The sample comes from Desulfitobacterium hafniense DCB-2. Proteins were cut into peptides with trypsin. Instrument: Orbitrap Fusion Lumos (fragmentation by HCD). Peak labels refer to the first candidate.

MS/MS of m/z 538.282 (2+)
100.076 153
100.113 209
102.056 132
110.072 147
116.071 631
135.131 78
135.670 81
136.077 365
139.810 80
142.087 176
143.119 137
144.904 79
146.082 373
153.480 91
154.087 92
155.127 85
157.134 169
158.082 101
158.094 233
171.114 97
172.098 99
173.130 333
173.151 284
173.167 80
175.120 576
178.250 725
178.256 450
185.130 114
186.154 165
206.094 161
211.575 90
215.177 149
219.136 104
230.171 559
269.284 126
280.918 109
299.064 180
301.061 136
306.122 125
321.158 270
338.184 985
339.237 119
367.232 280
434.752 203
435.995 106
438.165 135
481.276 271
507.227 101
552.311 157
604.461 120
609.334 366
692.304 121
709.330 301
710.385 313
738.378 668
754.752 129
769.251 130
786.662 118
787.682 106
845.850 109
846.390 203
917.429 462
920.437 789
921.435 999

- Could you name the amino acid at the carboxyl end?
  Residue: arginine (R).

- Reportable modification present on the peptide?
  Yes. Modification(s): a TMT 6/10/11-plex tag on the N-terminus.

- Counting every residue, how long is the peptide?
  It contains 7 residues.

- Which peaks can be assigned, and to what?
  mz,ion
175.12,y1 +R
338.18,y2 +Y
709.33,y6
367.23,b1 +[+229.1629]-H
481.28,b2 +N
552.31,b3 +A
609.33,b4 +G
738.38,b5 +E
158.09,y1-NH3
321.16,y2-NH3
507.23,y4-NH3
692.30,y6-NH3
339.24,a1
710.39,a5
102.06,imm. E
110.07,imm. H
136.08,imm. Y
230.17,intact tag

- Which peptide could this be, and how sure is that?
  [+229.1629]-HNAGEYR
Posterior probability: 98%

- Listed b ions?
  b1, b2, b3, b4 and b5.

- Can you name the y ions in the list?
  y1, y2 and y6.

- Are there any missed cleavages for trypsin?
  No missed cleavages.

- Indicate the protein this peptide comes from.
  4Fe-4S ferredoxin (Dhaf_0249, B8G0P8), residues 272 to 278.